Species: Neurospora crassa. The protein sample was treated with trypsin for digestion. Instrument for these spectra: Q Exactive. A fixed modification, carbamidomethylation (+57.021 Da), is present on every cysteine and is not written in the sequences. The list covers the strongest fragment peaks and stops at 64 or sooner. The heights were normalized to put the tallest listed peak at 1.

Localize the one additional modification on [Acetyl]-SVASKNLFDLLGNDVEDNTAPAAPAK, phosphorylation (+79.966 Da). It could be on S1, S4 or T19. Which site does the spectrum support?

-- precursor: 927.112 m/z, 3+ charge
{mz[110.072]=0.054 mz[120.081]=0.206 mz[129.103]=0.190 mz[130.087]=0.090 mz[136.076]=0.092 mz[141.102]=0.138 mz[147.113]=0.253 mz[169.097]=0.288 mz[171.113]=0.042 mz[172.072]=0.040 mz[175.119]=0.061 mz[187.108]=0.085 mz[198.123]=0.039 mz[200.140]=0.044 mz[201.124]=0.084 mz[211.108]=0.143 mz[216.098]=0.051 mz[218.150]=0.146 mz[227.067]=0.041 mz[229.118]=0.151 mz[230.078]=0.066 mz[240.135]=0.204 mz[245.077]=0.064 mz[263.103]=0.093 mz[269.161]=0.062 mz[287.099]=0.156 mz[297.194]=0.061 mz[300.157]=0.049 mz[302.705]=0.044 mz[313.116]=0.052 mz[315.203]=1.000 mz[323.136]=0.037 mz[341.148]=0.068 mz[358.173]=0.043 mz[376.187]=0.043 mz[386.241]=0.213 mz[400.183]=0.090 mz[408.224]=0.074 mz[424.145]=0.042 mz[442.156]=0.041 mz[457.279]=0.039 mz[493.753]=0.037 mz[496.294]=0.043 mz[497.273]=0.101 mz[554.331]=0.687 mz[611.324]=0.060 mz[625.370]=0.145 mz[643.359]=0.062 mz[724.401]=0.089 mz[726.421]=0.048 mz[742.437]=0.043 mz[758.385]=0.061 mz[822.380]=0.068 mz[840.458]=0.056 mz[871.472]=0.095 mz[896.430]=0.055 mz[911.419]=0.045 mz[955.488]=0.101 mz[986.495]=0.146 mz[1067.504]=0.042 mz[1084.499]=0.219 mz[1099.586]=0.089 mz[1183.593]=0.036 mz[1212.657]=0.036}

It sits on S4: [Acetyl]-SVAS[Phospho]KNLFDLLGNDVEDNTAPAAPAK. The signal assigned to b2+ at 229.118 and b3+ at 300.157 is compatible with S4 and not with S1. On the basis of b7+ at 822.380, y9+ at 840.458 and y10+ at 955.488, the site that fits is S4, not T19.

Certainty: high, 98%
Labelled peaks: 120.081 F immonium | 129.103 y1-H2O+ | 130.087 y1-NH3+ | 141.102 int. AP-CO | 147.113 y1+ | 169.097 int. AP | 171.113 int. VA | 172.072 int. GN | 200.140 y2-H2O+ | 201.124 a2+ | 211.108 b2-H2O+ | 216.098 int. NT | 218.150 y2+ | 227.067 int. ED-H2O | 229.118 b2+ | 230.078 int. ND | 240.135 int. APA | 245.077 int. ED | 263.103 int. FD | 287.099 int. GND | 297.194 y3-H2O+ | 300.157 b3+ | 315.203 y3+ | 376.187 int. LFD | 386.241 y4+ | 400.183 int. LGND | 408.224 int. PAAPA | 457.279 y5+ | 493.753 b9-H3PO4++ | 497.273 b5-H3PO4+ | 554.331 y6+ | 611.324 b6-H3PO4+ | 625.370 y7+ | 724.401 b7-H3PO4+ | 726.421 y8+ | 822.380 b7+ | 840.458 y9+ | 871.472 b8-H3PO4+ | 955.488 y10+ | 986.495 b9-H3PO4+ | 1067.504 y11-NH3+ | 1099.586 b10-H3PO4+ | 1183.593 y12+ | 1212.657 b11-H3PO4+